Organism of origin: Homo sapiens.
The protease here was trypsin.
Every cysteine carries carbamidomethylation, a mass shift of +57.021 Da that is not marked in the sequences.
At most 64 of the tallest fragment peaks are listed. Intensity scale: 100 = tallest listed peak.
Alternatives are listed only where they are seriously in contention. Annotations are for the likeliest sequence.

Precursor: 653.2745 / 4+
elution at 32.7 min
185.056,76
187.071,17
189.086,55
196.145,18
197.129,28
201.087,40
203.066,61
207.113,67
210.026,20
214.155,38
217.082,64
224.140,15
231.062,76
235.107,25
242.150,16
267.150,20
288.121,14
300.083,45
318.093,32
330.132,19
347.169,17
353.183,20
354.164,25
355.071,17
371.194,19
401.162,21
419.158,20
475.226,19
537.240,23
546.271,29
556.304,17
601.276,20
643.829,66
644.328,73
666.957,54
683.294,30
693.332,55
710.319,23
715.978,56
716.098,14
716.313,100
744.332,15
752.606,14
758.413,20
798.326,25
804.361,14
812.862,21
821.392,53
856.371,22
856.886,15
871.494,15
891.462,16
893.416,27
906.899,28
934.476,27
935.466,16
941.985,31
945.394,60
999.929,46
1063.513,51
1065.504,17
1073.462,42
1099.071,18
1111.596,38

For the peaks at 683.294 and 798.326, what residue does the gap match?
The difference is 115.032, which corresponds to aspartate (D), residue mass 115.027.

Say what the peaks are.
ion	m/z
y5	683.29
y6 +D	798.33
y7 +F	945.39
y8 2+ +K	537.24
y11 2+ +NYH	744.33
y12 2+ +H	812.86
y13 2+ +S	856.37
y16 2+ +GET	999.93
y16 3+	666.96
y17 2+ +F	1073.46
y17 3+	715.98
b2 +DD	231.06
b3 +S	318.09
b3-H2O	300.08
a2	203.07
int(GET)	288.12
y17 3+ isotope	716.31

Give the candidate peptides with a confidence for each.
1. DDSFFGETSHNYHKFDSEYER	high

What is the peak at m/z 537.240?
m/z 537.240 = y8 2+; the last 8 residues (KFDSEYER), charge 2+.

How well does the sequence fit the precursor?
m/z (calc) = 653.2756; error = -1.6 ppm.

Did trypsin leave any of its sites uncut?
1 found, after K14.

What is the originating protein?
Matrin-3 (MATR3, P43243), residues 232 to 252.